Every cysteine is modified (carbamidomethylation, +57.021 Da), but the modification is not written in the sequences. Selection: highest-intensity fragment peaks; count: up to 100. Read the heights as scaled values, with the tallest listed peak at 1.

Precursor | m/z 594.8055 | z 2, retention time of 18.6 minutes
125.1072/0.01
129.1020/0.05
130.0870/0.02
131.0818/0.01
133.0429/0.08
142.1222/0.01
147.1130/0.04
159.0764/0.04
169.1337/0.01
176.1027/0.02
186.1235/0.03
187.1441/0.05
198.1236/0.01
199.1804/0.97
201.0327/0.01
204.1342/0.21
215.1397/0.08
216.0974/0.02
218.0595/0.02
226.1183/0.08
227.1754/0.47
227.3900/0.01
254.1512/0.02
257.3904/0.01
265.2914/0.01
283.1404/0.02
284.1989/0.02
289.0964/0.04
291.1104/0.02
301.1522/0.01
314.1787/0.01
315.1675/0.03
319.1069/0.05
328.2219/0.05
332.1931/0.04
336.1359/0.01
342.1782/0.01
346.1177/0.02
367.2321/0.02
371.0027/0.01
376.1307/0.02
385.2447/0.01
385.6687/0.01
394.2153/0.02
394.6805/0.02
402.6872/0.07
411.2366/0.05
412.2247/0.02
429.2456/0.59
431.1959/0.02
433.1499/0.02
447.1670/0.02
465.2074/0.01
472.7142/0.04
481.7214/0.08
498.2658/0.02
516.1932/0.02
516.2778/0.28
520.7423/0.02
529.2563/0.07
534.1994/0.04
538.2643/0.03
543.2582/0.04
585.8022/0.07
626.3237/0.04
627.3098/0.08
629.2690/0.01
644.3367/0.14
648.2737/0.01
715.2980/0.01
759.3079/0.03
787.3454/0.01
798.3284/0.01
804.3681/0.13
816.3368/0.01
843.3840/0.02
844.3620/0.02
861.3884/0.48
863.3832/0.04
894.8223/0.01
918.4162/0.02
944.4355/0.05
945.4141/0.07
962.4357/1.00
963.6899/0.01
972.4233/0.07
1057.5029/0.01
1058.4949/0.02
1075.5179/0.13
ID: ILTGCQSPQGK (very high, 99%)
Mods: only the fixed ones
Chemical formula: C49H85N15O17S
Calculated monoisotopic mass: 1187.5969 Da
From protein: Putative lipoprotein YfiB (yfiB, P07021)
What each peak is: 147.1130 [y1] | 204.1342 [y2] | 332.1931 [y3] | 429.2456 [y4] | 516.2778 [y5] | 644.3367 [y6] | 804.3681 [y7] | 402.6872 [y7(2+)] | 861.3884 [y8] | 431.1959 [y8(2+)] | 962.4357 [y9] | 481.7214 [y9(2+)] | 1075.5179 [y10] | 538.2643 [y10(2+)] | 227.1754 [b2] | 328.2219 [b3] | 385.2447 [b4] | 129.1020 [y1-H2O] | 130.0870 [y1-NH3] | 186.1235 [y2-H2O] | 315.1675 [y3-NH3] | 411.2366 [y4-H2O] | 498.2658 [y5-H2O] | 626.3237 [y6-H2O] | 627.3098 [y6-NH3] | 787.3454 [y7-NH3] | 843.3840 [y8-H2O] | 844.3620 [y8-NH3] | 945.4141 [y9-NH3] | 472.7142 [y9-H2O(2+)] | 1057.5029 [y10-H2O] | 1058.4949 [y10-NH3] | 529.2563 [y10-H2O(2+)] | 367.2321 [b4-H2O] | 199.1804 [a2] | 585.8022 [prec-H2O(2+)] | 131.0818 [int. TG-CO] | 159.0764 [int. TG] | 187.1441 [int. LT-CO] | 198.1236 [int. PQ-CO] | 215.1397 [int. LT] | 216.0974 [int. QS] | 218.0595 [int. GC] | 226.1183 [int. PQ] | 283.1404 [int. PQG] | 289.0964 [int. CQ] | 319.1069 [int. TGC] | 346.1177 [int. GCQ] | 376.1307 [int. CQS] | 433.1499 [int. GCQS] | 447.1670 [int. TGCQ] | 133.0429 [imm C(cam)]

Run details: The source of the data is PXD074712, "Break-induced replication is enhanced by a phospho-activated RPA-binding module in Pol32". Species listed for the study: Escherichia coli and Saccharomyces cerevisiae. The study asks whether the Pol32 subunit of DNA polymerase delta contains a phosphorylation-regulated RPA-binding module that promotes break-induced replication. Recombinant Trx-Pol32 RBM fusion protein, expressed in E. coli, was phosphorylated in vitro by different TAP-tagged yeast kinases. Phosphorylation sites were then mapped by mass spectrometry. Sample conditions: material: recombinant Trx-Pol32 RBM (aa 248-264) fusion protein expressed in E. coli; treatment: in vitro kinase reaction with TAP-tagged Cdc5. Peptides were generated by digestion with trypsin. Measured on Orbitrap Exploris 480 (HCD).